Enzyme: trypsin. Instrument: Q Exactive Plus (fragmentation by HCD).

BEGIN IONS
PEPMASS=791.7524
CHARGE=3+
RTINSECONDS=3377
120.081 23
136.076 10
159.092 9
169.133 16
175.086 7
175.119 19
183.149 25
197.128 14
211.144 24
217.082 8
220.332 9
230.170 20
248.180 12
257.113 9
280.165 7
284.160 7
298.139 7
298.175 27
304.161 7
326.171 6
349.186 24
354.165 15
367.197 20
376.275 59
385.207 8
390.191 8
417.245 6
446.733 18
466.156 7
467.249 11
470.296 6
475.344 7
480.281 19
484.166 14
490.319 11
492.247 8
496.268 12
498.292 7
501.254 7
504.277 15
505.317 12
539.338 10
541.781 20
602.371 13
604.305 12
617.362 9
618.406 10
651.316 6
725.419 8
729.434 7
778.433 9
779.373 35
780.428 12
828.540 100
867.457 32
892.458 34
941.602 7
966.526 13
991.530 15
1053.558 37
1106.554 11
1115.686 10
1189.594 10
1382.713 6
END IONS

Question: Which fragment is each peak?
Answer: {"y1": 175.119, "y2": 304.161, "y3": 417.245, "y4": 504.277, "y5": 617.362, "y6": 780.428, "y7": 867.457, "y8": 966.526, "y9": 1053.558, "y12": 1382.713, "b3": 651.316, "b4": 779.373, "b5": 892.458, "b6": 991.530, "b7": 1106.554, "b8-H2O": 1189.594, "Imm-Y": 136.076, "tag ion": 230.170}

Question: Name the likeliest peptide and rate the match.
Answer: [TMT6plex]-YEEQLVDTISVSYLSLER
Probability: 99%

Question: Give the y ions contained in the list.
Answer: y1, y2, y3, y4, y5, y6, y7, y8, y9 and y12.